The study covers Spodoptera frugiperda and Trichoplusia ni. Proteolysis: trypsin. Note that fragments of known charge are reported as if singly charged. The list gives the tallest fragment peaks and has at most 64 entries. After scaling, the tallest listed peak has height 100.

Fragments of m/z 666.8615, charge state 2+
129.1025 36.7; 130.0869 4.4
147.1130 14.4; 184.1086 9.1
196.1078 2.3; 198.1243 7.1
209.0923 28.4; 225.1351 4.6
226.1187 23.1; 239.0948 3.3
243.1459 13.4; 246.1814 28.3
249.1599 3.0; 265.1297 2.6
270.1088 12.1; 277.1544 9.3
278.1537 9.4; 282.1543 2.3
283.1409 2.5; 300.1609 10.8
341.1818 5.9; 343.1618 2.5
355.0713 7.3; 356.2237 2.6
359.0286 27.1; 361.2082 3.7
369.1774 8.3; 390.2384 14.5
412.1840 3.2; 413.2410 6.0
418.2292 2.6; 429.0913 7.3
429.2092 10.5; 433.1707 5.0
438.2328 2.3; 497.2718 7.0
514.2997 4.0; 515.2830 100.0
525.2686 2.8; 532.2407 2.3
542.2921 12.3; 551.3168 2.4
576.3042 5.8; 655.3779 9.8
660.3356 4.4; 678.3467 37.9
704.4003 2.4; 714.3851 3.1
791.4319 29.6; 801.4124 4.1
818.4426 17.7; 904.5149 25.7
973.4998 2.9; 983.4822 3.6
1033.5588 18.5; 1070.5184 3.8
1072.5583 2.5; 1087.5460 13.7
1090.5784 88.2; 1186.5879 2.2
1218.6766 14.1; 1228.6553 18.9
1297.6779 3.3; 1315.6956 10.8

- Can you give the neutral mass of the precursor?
  1331.708 Da, from (m/z − 1.00728) × 2.

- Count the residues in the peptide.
  It has 12 residues.

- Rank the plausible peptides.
  - NKGEILYPGDVK | 99%

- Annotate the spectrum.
  147.1130 y_1+ +K, 246.1814 y_2+ +V, 361.2082 y_3+ +D, 418.2292 y_4+ +G, 515.2830 y_5+ +P, 678.3467 y_6+ +Y, 791.4319 y_7+ +L, 904.5149 y_8+ +I, 1033.5588 y_9+ +E, 1090.5784 y_10+ +G, 1218.6766 y_11+ +K, 243.1459 b_2+ +NK, 429.2092 b_4+ +GE, 542.2921 b_5+ +I, 655.3779 b_6+ +L, 818.4426 b_7+ +Y, 1087.5460 b_10+ +PGD, 129.1025 y_1-H2O+, 130.0869 y_1-NH3+, 497.2718 y_5-H2O+, 660.3356 y_6-H2O+, 225.1351 b_2-H2O+, 226.1187 b_2-NH3+, 282.1543 b_3-H2O+, 283.1409 b_3-NH3+, 412.1840 b_4-NH3+, 525.2686 b_5-NH3+, 801.4124 b_7-NH3+, 1070.5184 b_10-NH3+, 514.2997 a_5+, 249.1599 internal LY-CO, 270.1088 internal PGD, 277.1544 internal LY, 369.1774 internal PGDV, 390.2384 internal ILY, 413.2410 internal GEIL, 433.1707 internal YPGD

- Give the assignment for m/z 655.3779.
  m/z 655.3779 = b_6+; the first 6 residues (NKGEIL), charge 1+.

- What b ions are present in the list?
  b2, b4, b5, b6, b7 and b10.

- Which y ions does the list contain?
  y1, y2, y3, y4, y5, y6, y7, y8, y9, y10 and y11.

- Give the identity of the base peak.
  Assignment for m/z 515.2830: y_5+, i.e. the last 5 residues (PGDVK), charge 1+.